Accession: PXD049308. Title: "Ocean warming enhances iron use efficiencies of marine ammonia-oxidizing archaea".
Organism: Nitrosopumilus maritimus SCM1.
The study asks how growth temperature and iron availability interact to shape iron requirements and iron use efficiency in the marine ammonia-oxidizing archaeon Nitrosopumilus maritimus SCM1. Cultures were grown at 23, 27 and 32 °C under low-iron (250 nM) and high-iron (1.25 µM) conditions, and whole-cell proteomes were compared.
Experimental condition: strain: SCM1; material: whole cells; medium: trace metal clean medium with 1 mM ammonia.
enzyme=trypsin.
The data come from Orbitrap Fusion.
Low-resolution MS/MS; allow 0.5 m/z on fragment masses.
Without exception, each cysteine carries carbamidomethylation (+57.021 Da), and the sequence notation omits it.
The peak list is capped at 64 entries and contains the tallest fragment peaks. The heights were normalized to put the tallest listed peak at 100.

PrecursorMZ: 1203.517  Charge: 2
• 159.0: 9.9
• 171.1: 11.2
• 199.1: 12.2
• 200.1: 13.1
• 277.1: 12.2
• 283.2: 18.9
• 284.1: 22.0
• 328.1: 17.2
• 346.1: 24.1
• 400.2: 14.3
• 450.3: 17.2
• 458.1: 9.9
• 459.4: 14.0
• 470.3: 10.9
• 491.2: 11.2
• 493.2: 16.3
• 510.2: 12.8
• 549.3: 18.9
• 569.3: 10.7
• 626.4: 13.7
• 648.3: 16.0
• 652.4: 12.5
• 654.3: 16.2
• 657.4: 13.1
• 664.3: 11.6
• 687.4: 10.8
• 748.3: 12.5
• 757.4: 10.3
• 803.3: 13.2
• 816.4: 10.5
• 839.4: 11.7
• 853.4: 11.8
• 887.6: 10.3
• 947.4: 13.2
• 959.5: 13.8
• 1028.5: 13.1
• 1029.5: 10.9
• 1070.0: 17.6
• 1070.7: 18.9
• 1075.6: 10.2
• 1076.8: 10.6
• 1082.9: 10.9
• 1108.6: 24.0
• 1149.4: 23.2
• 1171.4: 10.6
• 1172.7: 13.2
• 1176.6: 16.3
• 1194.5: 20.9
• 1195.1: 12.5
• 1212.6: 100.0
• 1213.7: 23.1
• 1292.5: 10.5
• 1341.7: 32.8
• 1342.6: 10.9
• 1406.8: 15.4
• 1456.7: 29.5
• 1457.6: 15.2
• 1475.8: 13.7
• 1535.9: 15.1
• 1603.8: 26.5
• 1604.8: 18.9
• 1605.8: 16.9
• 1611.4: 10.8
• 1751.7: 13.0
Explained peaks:
450.3,y3 +FQR
549.3,y4 +V
664.3,y5 +D
1028.5,y8 +SYN
1212.6,y10 +PS
1341.7,y11 +E
1456.7,y12 +D
1603.8,y13 +F
346.1,b3 +DTE
493.2,b4 +F
803.3,b6 +YF
199.1,b2-H2O
328.1,b3-H2O
1213.7,y10 13C
1342.6,y11 13C
1457.6,y12 13C
1604.8,y13 13C
Rank 1: DTEFYFFDEPSSYNDVFQR, secure
Modified residues: none
Elemental formula: C111H144N24O37
Calculated mass: 2405.0124 Da
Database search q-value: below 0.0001
From protein: ABC transporter related (Nmar_0295, A9A407)
Protein's organism: Nitrosopumilus maritimus
Observed mass: 2405.019 Da
Order taken from the database: D1-E3, Y5-F6, P10-S11, S12-N14, F17-R19